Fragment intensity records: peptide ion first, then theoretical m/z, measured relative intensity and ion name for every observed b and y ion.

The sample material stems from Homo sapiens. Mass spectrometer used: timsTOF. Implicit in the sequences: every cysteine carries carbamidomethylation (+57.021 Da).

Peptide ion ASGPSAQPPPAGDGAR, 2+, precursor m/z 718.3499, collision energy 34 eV
m/z 599.278 (80.4) = b7
m/z 696.331 (100.0) = b8
m/z 740.369 (80.4) = y8
m/z 837.421 (58.0) = y9
m/z 890.437 (78.5) = b10

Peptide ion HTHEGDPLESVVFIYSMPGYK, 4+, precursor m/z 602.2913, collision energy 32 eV
m/z 310.176 (14.1) = y2
m/z 339.136 (34.1) = b6^2
m/z 423.197 (25.6) = y7^2
m/z 444.204 (34.4) = b8^2
m/z 464.250 (100.0) = y4
m/z 508.725 (34.4) = b9^2
m/z 552.241 (53.0) = b10^2
m/z 595.291 (15.6) = y5
m/z 601.775 (51.9) = b11^2
m/z 651.310 (45.9) = b12^2
m/z 677.264 (25.9) = b6
m/z 682.323 (30.7) = y6
m/z 724.844 (36.7) = b13^2
m/z 774.317 (34.4) = b7
m/z 781.386 (48.9) = b14^2
m/z 845.386 (41.5) = y7
m/z 887.401 (8.9) = b8
m/z 958.470 (17.4) = y8
m/z 1105.539 (14.4) = y9
m/z 1202.544 (26.3) = b11
m/z 1204.607 (26.3) = y10

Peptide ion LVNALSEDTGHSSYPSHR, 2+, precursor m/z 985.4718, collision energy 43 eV
m/z 496.263 (98.8) = y4
m/z 659.326 (65.4) = y5
m/z 833.390 (100.0) = y7
m/z 1243.545 (42.0) = y11
m/z 1311.618 (23.5) = b13

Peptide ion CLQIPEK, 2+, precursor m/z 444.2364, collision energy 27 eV
m/z 274.122 (100.0) = b2
m/z 373.208 (68.2) = y3
m/z 486.292 (60.9) = y4
m/z 612.317 (65.9) = b5
m/z 614.351 (56.4) = y5
m/z 741.360 (34.6) = b6

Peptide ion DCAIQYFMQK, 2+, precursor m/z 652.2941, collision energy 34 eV
m/z 276.065 (45.8) = b2
m/z 347.102 (17.2) = b3
m/z 406.212 (100.0) = y3
m/z 460.186 (31.2) = b4
m/z 553.280 (45.3) = y4
m/z 716.344 (41.7) = y5
m/z 751.308 (39.6) = b6
m/z 844.402 (58.3) = y6
m/z 957.486 (40.1) = y7
m/z 1028.523 (20.3) = y8
m/z 1029.417 (40.1) = b8

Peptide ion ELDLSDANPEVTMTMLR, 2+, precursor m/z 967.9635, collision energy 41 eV
m/z 358.161 (24.9) = b3
m/z 419.243 (32.6) = y3
m/z 471.245 (22.4) = b4
m/z 520.291 (29.8) = y4
m/z 558.277 (34.7) = b5
m/z 651.332 (30.2) = y5
m/z 673.304 (44.9) = b6
m/z 744.341 (33.9) = b7
m/z 752.379 (57.1) = y6
m/z 851.448 (22.9) = y7
m/z 858.384 (22.0) = b8
m/z 955.437 (23.7) = b9
m/z 980.490 (22.9) = y8
m/z 1077.543 (100.0) = y9
m/z 1084.479 (15.5) = b10
m/z 1191.586 (26.5) = y10
m/z 1262.623 (35.1) = y11
m/z 1284.595 (9.8) = b12
m/z 1377.650 (40.4) = y12
m/z 1464.682 (19.6) = y13

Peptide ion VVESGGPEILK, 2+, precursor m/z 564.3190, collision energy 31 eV
m/z 260.197 (20.8) = y2
m/z 328.187 (24.5) = b3
m/z 373.281 (23.1) = y3
m/z 599.376 (19.4) = y5
m/z 656.398 (18.1) = y6
m/z 713.419 (44.0) = y7
m/z 755.357 (9.0) = b8
m/z 800.451 (64.8) = y8
m/z 868.441 (9.0) = b9
m/z 929.494 (100.0) = y9
m/z 1028.562 (13.2) = y10

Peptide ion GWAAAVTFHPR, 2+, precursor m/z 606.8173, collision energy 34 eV
m/z 244.108 (36.1) = b2
m/z 272.172 (24.6) = y2
m/z 315.145 (43.3) = b3
m/z 386.182 (30.2) = b4
m/z 409.231 (36.9) = y3
m/z 457.219 (53.2) = b5
m/z 556.288 (38.5) = b6
m/z 556.299 (60.7) = y4
m/z 657.336 (30.6) = b7
m/z 657.347 (65.9) = y5
m/z 756.415 (51.2) = y6
m/z 827.452 (44.4) = y7
m/z 898.489 (26.6) = y8
m/z 941.463 (12.3) = b9
m/z 969.526 (100.0) = y9

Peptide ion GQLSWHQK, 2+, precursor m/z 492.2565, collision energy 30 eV
m/z 275.171 (21.0) = y2
m/z 299.171 (6.1) = b3
m/z 412.230 (27.7) = y3
m/z 572.283 (24.9) = b5
m/z 598.310 (24.2) = y4
m/z 685.342 (100.0) = y5
m/z 709.342 (11.3) = b6
m/z 798.426 (29.4) = y6
m/z 837.400 (10.0) = b7

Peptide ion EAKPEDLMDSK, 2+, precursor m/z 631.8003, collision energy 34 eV
m/z 234.145 (40.6) = y2
m/z 349.172 (44.1) = y3
m/z 480.212 (17.6) = y4
m/z 555.277 (36.5) = b5
m/z 593.296 (18.5) = y5
m/z 670.304 (24.3) = b6
m/z 708.323 (17.6) = y6
m/z 837.366 (10.4) = y7
m/z 934.419 (100.0) = y8
m/z 1029.456 (21.6) = b9
m/z 1062.514 (52.7) = y9

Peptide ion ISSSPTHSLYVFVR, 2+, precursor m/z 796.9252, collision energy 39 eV
m/z 520.324 (100.0) = y4
m/z 683.388 (47.9) = y5
m/z 710.347 (60.5) = b7
m/z 796.472 (50.0) = y6
m/z 797.379 (38.0) = b8
m/z 883.504 (65.5) = y7
m/z 1218.663 (27.5) = y10

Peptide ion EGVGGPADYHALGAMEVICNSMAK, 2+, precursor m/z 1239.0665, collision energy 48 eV
m/z 683.299 (70.8) = b8
m/z 823.380 (100.0) = y7
m/z 922.448 (93.8) = y8
m/z 1051.491 (40.0) = y9
m/z 1054.459 (86.1) = b11
m/z 1224.564 (38.5) = b13
m/z 1253.569 (80.0) = y11
m/z 1423.674 (73.8) = y13
m/z 1426.642 (67.7) = b15
m/z 1555.685 (38.5) = b16

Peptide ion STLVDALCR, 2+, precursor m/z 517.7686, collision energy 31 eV
m/z 302.171 (27.9) = b3
m/z 335.150 (24.0) = y2
m/z 401.239 (18.6) = b4
m/z 448.234 (9.1) = y3
m/z 519.271 (19.9) = y4
m/z 634.298 (100.0) = y5
m/z 733.366 (58.0) = y6
m/z 846.450 (29.9) = y7
m/z 947.498 (14.5) = y8

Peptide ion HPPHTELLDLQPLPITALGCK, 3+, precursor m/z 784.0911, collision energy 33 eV
m/z 430.239 (59.4) = y8^2
m/z 463.248 (85.4) = b8^2
m/z 520.762 (88.5) = b9^2
m/z 535.307 (37.6) = y10^2
m/z 570.278 (47.3) = b5
m/z 577.304 (61.2) = b10^2
m/z 641.333 (81.8) = b11^2
m/z 649.334 (15.8) = y6
m/z 655.879 (100.0) = y12^2
m/z 689.859 (65.5) = b12^2
m/z 699.321 (32.7) = b6
m/z 746.401 (34.5) = b13^2
m/z 812.405 (23.6) = b7
m/z 826.476 (86.1) = y15^2
m/z 851.470 (35.2) = b15^2
m/z 859.471 (46.1) = y8
m/z 925.489 (24.9) = b8
m/z 937.512 (36.4) = b17^2
m/z 941.521 (22.4) = y17^2
m/z 972.555 (20.6) = y9
m/z 1022.565 (46.7) = b19^2
m/z 1040.516 (93.9) = b9
m/z 1058.577 (38.8) = y19^2
m/z 1069.607 (20.6) = y10
m/z 1153.600 (30.3) = b10
m/z 1197.666 (25.5) = y11
m/z 1281.659 (16.4) = b11